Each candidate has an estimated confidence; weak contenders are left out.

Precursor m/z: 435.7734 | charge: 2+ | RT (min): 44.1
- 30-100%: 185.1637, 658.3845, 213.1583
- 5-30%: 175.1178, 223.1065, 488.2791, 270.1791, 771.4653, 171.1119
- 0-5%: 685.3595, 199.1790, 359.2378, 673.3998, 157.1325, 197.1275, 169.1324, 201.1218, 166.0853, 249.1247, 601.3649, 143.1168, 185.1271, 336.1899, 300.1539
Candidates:
1. VIGLQ[Deamidated]LAR | 0.99
Modifications: deamidation on Q5 | Elemental formula: C39H71N11O11 | Error: -1.4 ppm | Intensity explained: 88% | Backbone bonds with an ion: 6 of 7 | Order not fixed by the main ion series: L6-A7
Assigned peaks: 143.1168 -> internal-IG-CO, 157.1325 -> internal-LA-CO, 171.1119 -> internal-IG, 175.1178 -> y1, 185.1271 -> internal-LA, 185.1637 -> a2, 213.1583 -> b2, 270.1791 -> b3, 300.1539 -> internal-GLQ[Deamidated], 359.2378 -> y3, 488.2791 -> y4, 601.3649 -> y5, 658.3845 -> y6, 771.4653 -> y7

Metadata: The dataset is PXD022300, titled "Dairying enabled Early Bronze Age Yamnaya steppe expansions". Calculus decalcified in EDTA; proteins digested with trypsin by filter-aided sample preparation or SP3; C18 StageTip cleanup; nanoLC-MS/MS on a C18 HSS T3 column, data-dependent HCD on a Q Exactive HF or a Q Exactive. Conditions of this sample: organism: Homo sapiens; material: dental calculus (ancient). The peptides result from digestion with trypsin. Acquisition was done on Q Exactive HF.